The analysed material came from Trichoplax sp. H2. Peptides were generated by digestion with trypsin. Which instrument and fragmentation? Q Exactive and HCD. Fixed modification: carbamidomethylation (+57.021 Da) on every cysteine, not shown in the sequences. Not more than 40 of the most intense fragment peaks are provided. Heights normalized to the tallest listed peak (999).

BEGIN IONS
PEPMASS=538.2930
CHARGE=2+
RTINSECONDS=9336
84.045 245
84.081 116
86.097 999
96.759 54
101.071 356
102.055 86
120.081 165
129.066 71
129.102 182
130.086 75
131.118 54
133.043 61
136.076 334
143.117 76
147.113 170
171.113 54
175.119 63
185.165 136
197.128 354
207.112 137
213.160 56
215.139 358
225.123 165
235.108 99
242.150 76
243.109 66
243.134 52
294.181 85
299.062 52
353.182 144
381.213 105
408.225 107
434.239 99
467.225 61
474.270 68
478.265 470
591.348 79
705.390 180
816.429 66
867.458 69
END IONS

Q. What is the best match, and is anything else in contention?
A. {"ELQNLPSFK": "99%"}

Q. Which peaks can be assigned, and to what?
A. y1 at 147.113, y2 at 294.181, y3 at 381.213, y4 at 478.265, y5 at 591.348, y6 at 705.390, b2 at 243.134, y1-H2O at 129.102, y1-NH3 at 130.086, y7-NH3 at 816.429, y7-H2O++ at 408.225, b2-H2O at 225.123, b3-H2O at 353.182, b4-H2O at 467.225, a1 at 102.055, a2 at 215.139, int SF-CO at 207.112, int SF at 235.108, int LQ at 242.150, int QN at 243.109, imm(E-H2O) at 84.045, imm(K-NH3) at 84.081, imm(L/I) at 86.097, imm(Q) at 101.071, imm(F) at 120.081

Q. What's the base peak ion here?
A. That peak, m/z 86.097, is imm(L/I): the immonium ion of leucine or isoleucine.

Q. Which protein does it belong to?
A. Serine/threonine protein phosphatase 2A regulatory subunit (TRIADDRAFT_27264, B3RZ38, Trichoplax adhaerens), residues 36 to 44.